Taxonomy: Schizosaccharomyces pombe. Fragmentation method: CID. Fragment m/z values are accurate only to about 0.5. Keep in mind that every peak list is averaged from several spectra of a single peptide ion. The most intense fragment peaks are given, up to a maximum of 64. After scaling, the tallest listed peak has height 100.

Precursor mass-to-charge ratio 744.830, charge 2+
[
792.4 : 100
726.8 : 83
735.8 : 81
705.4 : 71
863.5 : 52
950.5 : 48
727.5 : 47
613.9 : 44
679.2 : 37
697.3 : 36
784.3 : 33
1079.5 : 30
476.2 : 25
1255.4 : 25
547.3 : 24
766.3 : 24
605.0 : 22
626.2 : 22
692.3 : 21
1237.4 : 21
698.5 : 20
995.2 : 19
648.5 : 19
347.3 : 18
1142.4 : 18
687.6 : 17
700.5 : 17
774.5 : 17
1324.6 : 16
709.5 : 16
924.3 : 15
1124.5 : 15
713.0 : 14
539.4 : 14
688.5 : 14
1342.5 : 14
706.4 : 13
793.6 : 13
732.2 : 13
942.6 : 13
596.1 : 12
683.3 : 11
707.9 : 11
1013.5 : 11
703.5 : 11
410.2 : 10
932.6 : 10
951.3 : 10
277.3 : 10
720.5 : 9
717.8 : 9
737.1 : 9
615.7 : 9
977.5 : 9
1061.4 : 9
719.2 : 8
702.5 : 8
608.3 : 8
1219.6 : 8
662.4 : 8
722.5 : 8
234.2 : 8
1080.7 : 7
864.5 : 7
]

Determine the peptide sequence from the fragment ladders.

Since the precursor at m/z 744.830 has charge 2+, its neutral mass is 1487.645 Da.

Starting from water plus a proton (19.018), the y series reads from the C-terminus:
y2 234.2: +215.2 = a mass that would fit K/Q + S, or N + T
y3 347.3: +113.1 = L/I
y4 476.2: +128.9 = E
y5 547.3: +71.1 = A
y6 648.5: +101.2 = T
y7 705.4: +56.9 = G
y8 792.4: +87.0 = S
y9 863.5: +71.1 = A
y10 950.5: +87.0 = S
y11 1079.5: +129.0 = E
Step from the last y ion to MH+: 409.2 = an unassigned stretch

b-ion ladder, read starting at the N-terminus, from a single proton (1.007):
b ion 410.2: +409.2 = an unassigned stretch
b ion 626.2: +216.0 = a mass that would fit C + L/I, or D + T, or E + S
b ion 697.3: +71.1 = A
b ion 784.3: +87.0 = S
b ion 1013.5: +229.2 = a mass that would fit D + N, or K/Q + T
b ion 1142.4: +128.9 = E
b ion 1255.4: +113.0 = L/I
b ion 1342.5: +87.1 = S
Whole peptide (MH+, less water) minus the last b ion: 128.1 = K/Q

So far the sequence reads <409.2>ESASGTAELS(K/Q), with masses in place of the unread parts. Read L as L or I.

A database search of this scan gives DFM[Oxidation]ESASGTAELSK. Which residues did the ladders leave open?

- DFM[Oxidation]: calculated 409.131, observed 409.2
The whole peptide comes to 1487.645 Da, against 1487.645 measured.

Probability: 99%
Labelled peaks:
234.2: y2+
347.3: y3+
410.2: b3+
476.2: y4+
547.3: y5+
608.3: b5-H2O+
613.9: y12++
626.2: b5+
648.5: y6+
679.2: b6-H2O+
687.6: y13++
697.3: b6+
705.4: y7+
706.4: y7+ 13C
735.8: parent-H2O++
766.3: b7-H2O+
784.3: b7+
792.4: y8+
793.6: y8+ 13C
863.5: y9+
864.5: y9+ 13C
924.3: b9-H2O+
950.5: y10+
1013.5: b10+
1079.5: y11+
1080.7: y11+ 13C
1124.5: b11-H2O+
1142.4: b11+
1255.4: b12+
1324.6: b13-H2O+
1342.5: b13+